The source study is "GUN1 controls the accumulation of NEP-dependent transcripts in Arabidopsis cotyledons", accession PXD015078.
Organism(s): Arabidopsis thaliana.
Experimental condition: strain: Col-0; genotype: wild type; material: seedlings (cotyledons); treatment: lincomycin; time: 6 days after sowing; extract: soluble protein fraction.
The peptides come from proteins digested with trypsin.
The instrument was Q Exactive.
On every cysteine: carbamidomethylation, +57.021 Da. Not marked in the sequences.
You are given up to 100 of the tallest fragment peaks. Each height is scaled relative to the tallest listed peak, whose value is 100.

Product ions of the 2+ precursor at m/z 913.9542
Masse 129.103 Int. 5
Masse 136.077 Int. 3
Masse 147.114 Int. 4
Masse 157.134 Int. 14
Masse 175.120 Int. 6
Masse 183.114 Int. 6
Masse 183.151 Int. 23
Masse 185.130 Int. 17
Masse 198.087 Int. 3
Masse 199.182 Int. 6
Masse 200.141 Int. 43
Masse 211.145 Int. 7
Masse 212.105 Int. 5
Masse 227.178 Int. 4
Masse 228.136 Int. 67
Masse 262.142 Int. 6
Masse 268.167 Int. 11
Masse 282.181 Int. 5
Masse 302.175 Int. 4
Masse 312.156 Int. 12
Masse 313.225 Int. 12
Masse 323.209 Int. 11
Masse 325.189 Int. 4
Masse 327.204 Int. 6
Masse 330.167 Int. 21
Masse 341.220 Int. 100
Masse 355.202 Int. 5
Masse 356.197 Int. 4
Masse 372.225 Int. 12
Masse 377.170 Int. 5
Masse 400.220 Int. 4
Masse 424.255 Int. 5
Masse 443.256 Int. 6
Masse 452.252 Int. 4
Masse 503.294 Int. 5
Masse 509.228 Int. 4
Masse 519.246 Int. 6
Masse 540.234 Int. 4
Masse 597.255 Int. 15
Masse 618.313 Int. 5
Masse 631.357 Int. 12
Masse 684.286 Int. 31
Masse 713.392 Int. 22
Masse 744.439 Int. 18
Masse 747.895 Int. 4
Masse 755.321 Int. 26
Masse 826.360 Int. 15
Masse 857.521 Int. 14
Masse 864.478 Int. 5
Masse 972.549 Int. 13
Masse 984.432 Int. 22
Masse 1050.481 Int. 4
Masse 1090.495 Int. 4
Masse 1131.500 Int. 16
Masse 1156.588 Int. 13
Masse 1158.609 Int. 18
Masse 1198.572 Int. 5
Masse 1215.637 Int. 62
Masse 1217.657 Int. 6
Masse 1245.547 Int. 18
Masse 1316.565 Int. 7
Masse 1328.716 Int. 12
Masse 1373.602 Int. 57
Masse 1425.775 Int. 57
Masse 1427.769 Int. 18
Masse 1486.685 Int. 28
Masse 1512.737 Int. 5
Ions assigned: 147.114 -> y1, 262.142 -> y2, 377.170 -> y3, 540.234 -> y4, 597.255 -> y5, 684.286 -> y6, 755.321 -> y7, 826.360 -> y8, 984.432 -> y10, 1131.500 -> y11, 1245.547 -> y12, 1316.565 -> y13, 1373.602 -> y14, 1486.685 -> y15, 228.136 -> b2, 341.220 -> b3, 129.103 -> y1-H2O, 323.209 -> b3-H2O, 200.141 -> a2, 313.225 -> a3, 199.182 -> int. LL-CO, 227.178 -> int. LL, 356.197 -> int. IGAN, 136.077 -> immonium Y
Assignment: NLLIGANFASAASGYDDK
Posterior probability: 99%
Neutral mass: 1825.894 Da; Residues whose order the peaks leave open: N1-L2, A9-S10